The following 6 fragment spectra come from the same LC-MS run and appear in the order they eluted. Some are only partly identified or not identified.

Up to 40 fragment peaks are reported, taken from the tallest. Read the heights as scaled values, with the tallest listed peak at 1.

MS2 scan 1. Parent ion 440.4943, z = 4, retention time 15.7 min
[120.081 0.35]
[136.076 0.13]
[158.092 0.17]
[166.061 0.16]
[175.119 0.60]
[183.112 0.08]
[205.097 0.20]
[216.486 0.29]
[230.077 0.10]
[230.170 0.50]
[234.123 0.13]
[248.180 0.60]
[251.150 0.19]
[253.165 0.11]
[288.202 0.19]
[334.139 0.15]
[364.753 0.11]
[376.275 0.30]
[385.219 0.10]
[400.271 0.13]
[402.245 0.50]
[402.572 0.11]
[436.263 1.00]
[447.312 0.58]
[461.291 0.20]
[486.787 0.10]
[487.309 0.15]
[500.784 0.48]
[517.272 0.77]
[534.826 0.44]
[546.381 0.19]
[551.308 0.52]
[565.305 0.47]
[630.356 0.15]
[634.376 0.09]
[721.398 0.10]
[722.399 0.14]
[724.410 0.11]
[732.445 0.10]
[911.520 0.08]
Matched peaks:
175.119,y1+
288.202,y2+
402.245,y3+
517.272,y4+
630.356,y5+
436.263,b5++
500.784,b6++
565.305,b7++
158.092,y1-NH3+
385.219,y3-NH3+
253.165,b2-NH3+
230.077,internal DN
487.309,internal EK(tmt)
230.170,tag ion
Assignment: LREK(tmt)DEEIDNIR (99%)
Elemental formula: C71[13C]4H128N21[15N]O26; Precursor error: +0.4 ppm; Intensity explained: 49%; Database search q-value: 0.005

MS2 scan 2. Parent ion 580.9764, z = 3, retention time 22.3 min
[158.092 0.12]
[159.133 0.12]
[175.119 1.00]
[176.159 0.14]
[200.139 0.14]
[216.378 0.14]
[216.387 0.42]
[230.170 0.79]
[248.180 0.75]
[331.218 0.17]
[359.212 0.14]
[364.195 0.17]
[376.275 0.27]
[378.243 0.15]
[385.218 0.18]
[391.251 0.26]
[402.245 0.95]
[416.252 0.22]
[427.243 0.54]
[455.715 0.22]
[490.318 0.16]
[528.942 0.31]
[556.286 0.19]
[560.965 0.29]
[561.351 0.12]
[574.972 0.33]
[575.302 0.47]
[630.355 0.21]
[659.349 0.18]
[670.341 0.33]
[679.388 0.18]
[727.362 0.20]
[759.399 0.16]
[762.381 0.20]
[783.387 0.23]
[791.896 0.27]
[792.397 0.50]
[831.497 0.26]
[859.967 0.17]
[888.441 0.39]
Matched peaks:
175.119,y1+
402.245,y3+
630.355,y5+
759.399,y6+
455.715,y7++
359.212,b1+
831.497,b3+
416.252,b3++
556.286,b5++
670.341,b7++
727.362,b8++
158.092,y1-NH3+
385.218,y3-NH3+
331.218,a1+
574.972,precursor-H2O+++
575.302,precursor-NH3+++
230.170,tag ion
Assignment: (tmt)-EK(tmt)DEEIDNIR, carrying a sodium ion in place of a proton (+21.982 Da) at an undetermined site (90%)

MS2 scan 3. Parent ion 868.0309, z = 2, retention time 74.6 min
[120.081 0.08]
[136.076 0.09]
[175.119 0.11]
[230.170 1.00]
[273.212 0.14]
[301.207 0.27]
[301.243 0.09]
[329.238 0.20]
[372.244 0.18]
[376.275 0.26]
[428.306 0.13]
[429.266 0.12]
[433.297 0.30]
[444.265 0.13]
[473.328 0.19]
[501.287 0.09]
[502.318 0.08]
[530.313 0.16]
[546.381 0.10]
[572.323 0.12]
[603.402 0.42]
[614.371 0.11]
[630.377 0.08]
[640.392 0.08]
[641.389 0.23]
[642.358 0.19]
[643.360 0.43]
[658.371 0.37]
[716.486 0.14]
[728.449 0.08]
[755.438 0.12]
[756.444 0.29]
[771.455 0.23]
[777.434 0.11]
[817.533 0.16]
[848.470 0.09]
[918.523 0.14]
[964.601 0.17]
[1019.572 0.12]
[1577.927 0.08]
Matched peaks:
376.275,y1+
433.297,y2+
546.381,y3+
817.533,y6+
964.601,y7+
771.455,b5+
918.523,b6+
120.081,Imm-F
230.170,tag ion
Assignment: ALNDK(tmt)FASLIGK(tmt) (85%)
Elemental formula: C74[13C]8H137N17[15N]2O21; Precursor error: +1.6 ppm; Intensity explained: 33%; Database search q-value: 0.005

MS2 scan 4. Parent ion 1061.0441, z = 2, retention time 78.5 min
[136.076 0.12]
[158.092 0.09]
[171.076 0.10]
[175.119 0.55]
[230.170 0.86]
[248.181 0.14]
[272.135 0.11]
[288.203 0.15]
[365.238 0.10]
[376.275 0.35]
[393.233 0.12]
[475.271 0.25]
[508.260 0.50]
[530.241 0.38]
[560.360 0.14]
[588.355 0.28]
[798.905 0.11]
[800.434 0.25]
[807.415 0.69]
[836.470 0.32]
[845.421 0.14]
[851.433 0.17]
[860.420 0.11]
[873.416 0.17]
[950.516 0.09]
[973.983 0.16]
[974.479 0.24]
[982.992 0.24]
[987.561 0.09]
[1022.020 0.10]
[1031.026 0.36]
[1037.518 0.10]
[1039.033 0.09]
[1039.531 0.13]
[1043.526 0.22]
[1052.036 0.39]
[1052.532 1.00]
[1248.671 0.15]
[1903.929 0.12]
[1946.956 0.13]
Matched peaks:
175.119,y1+
987.561,y9+
1248.671,y11+
393.233,b1+
530.241,b2+
873.416,b5+
1946.956,b15+
158.092,y1-NH3+
272.135,y2-NH3+
365.238,a1+
845.421,a5+
1052.036,precursor-H2O++
1052.532,precursor-NH3++
136.076,Imm-Y
230.170,tag ion
Assignment: (tmt)-YDTLEFNGLSISQLNR with a sodium ion in place of a proton (+21.982 Da) (unlocalised) (40%)

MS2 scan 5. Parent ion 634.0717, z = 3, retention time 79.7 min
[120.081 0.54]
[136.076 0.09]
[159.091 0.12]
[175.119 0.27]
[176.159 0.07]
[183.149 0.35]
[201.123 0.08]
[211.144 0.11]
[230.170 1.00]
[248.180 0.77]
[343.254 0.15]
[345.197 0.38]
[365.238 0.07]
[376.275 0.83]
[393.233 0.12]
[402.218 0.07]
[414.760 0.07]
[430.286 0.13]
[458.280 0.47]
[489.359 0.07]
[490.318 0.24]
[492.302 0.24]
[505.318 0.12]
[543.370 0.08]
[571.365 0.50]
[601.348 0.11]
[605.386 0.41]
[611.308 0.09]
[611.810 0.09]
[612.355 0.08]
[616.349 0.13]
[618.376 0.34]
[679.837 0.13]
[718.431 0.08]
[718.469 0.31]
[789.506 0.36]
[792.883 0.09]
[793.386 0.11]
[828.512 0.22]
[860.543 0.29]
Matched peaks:
376.275,y1+
490.318,y2+
618.376,y3+
828.512,y5+
414.760,y5++
393.233,b1+
492.302,b2+
605.386,b3+
718.469,b4+
789.506,b5+
860.543,b6+
601.348,y3-NH3+
365.238,a1+
136.076,Imm-Y
230.170,tag ion
Assignment: (tmt)-YVIIAAPLPIQNK(tmt) isolated at M+2 (99%)
Elemental formula: C85[13C]8H154N18[15N]2O21; Intensity explained: 48%; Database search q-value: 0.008

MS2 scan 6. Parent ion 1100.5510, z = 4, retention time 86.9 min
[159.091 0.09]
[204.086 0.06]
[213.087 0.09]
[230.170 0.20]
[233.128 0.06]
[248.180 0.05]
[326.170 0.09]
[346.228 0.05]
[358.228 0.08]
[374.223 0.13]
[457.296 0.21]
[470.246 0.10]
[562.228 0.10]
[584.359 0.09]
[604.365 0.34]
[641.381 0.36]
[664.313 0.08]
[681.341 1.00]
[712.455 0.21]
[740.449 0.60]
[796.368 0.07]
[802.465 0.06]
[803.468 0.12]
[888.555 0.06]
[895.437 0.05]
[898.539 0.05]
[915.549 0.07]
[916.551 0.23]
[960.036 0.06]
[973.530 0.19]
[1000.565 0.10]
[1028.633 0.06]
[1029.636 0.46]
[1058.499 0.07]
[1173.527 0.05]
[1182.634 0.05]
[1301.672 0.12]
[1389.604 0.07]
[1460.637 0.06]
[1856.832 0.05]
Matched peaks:
470.246,y4+
681.341,y6+
796.368,y7+
895.437,y8+
1058.499,y9+
1173.527,y10+
1389.604,y12+
1460.637,y13+
1856.832,y17+
374.223,b2+
584.359,b4+
641.381,b5+
740.449,b6+
1000.565,b8+
1301.672,b10+
973.530,b13++
664.313,y6-NH3+
346.228,a2+
712.455,a6+
213.087,internal PD
326.170,internal LPD
562.228,internal PYWD
159.091,Imm-W
230.170,tag ion
Assignment: (tmt)-GSPIGVPYWDWTK(tmt)PM(ox)THLPDLAASEDYVDPNGHTR isolated at M+2 (65%) / (tmt)-GSPIGVPYWDWTK(tmt)P(ox)MTHLPDLAASEDYVDPNGHTR isolated at M+2 (20%)
These differ only in where the modification sits.

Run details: The sample was taken from Haliotis discus hannai. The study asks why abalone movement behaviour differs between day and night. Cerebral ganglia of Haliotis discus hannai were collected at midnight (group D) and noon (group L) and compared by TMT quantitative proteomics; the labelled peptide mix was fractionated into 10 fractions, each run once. Proteolytic enzyme: trypsin. The measurements used LTQ FT as the mass spectrometer and HCD for fragmentation.